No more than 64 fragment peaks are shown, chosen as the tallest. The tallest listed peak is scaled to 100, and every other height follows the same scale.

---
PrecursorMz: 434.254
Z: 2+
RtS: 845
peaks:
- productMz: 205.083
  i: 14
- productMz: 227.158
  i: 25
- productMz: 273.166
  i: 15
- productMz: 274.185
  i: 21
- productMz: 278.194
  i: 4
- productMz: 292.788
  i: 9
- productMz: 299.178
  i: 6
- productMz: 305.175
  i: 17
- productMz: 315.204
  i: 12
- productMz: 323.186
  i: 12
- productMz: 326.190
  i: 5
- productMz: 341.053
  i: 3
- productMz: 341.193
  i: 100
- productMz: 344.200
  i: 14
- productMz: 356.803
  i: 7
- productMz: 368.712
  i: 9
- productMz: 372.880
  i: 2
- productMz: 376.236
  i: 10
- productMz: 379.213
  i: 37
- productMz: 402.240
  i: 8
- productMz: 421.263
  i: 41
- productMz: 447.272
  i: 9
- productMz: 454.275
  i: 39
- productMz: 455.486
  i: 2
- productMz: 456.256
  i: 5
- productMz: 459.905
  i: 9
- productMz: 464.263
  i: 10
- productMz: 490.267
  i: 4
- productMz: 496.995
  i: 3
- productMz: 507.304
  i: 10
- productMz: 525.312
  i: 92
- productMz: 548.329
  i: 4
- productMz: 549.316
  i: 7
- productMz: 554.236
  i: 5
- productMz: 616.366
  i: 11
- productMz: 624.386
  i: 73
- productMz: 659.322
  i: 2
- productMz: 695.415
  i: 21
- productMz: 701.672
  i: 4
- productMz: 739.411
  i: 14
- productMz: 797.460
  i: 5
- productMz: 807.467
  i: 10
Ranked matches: {"ATAVAIHGK": "very high, 99%"}
Calculated monoisotopic mass: 866.4974 Da | Intensity explained: 46% | Protein: High-affinity zinc uptake system protein ZnuA (znuA, P39172) | Position in protein: 153-161 | Neutral mass: 866.493 Da
Assigned peaks:
mz,ion
341.193,y3
454.275,y4
525.312,y5
624.386,y6
695.415,y7

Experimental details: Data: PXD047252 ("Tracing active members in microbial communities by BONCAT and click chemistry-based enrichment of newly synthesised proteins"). Species listed for the study: Saccharomyces cerevisiae and Escherichia coli str. K-12 substr. W3110. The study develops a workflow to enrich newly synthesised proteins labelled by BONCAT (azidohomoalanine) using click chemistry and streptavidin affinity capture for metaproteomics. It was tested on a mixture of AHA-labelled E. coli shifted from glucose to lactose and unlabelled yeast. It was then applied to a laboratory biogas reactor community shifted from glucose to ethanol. The sample: extract: newly synthesised protein eluate (amino acid-blocked streptavidin beads). Protease: trypsin. Tandem mass spectra were obtained on Bruker Daltonics timsTOF series.